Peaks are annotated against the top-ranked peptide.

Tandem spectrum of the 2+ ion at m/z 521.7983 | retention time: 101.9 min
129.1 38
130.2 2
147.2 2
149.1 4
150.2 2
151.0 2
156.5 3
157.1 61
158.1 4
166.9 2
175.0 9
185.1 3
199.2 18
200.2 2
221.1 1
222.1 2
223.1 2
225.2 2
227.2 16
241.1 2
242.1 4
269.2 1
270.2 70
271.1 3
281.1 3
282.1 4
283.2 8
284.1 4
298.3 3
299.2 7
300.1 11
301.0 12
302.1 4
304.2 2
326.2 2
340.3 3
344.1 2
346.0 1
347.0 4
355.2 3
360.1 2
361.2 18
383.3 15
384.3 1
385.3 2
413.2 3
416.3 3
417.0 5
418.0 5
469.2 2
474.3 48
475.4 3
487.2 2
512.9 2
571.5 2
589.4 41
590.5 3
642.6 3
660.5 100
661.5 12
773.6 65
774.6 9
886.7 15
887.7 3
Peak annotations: 660.5 y6; 270.2 b2; 773.6 y7; 157.1 b1; 474.3 y4; 589.4 y5; 129.1 a1; 361.2 y3; 886.7 y8; 383.3 b3; 661.5 y6 13C; 774.6 y7 13C; 175.0 y1; 590.5 y5 13C; 475.4 y4 13C; 355.2 a3; 887.7 y8 13C; 512.9 parent-H2O^2; 344.1 y3-NH3; 304.2 y2; 384.3 b3 13C
Sequences that fit: {"[+43.0058]-LLIADLGER": "90%"}
Modified residues: carbamylation on the N-terminus
Molecular formula: C45H79N13O15
Error: +0.2 ppm
Intensity explained: 76%
Backbone bonds with an ion: 8 of 8
Source protein: Protein meaA (KEC54_01200, A0AAX3WFR7)
Location: 518-526

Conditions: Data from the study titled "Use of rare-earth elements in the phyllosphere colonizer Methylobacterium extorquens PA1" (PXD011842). Organism(s): Methylorubrum extorquens PA1. Experimental condition: strain: PA1; material: bacterial cells. Protein digestion was performed with trypsin. For these measurements the instrument was Orbitrap Fusion and fragmentation was done by HCD. Fragment masses are of low resolution, good to about 0.5 m/z.